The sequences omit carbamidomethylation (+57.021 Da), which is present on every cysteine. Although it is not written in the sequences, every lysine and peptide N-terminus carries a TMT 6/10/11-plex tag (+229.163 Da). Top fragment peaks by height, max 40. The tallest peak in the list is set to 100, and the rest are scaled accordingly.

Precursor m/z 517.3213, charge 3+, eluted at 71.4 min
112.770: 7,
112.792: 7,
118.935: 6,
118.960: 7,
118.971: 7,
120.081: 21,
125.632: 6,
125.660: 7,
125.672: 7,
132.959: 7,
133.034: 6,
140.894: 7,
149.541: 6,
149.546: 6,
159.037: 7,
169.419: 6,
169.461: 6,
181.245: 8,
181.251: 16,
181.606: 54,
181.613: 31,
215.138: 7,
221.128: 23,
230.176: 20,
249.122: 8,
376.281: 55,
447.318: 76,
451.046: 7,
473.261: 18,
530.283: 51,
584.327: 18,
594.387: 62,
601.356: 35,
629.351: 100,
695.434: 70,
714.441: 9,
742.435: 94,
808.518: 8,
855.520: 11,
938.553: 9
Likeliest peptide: GADGVLITFAK
Confidence: very strong, 99%
Molecular formula: C66[13C]8H122N14[15N]2O19
Calculated mass: 1548.9281 Da
Explained intensity: 68%
Backbone bonds with an ion: 8 of 10
Taxon: Escherichia coli
Measured neutral mass: 1548.942 Da
Peak annotations: 629.351 b5, 742.435 b6, 447.318 y2, 695.434 y4, 594.387 y3, 376.281 y1, 530.283 b4, 601.356 a5, 120.081 immonium F, 473.261 b3, 855.520 b7, 714.441 a6, 938.553 b8-H2O, 808.518 y5

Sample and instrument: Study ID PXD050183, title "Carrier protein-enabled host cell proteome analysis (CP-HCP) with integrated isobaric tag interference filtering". Organism of origin: Escherichia coli. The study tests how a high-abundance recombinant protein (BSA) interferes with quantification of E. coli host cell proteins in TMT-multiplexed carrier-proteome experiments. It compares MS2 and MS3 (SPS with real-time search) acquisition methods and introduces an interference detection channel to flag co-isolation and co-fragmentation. Sample conditions: strain: DH5-alpha; material: cell lysate digest; medium: LB broth. Proteins were digested with trypsin. Precursors were fragmented using HCD; instrument: Orbitrap Fusion.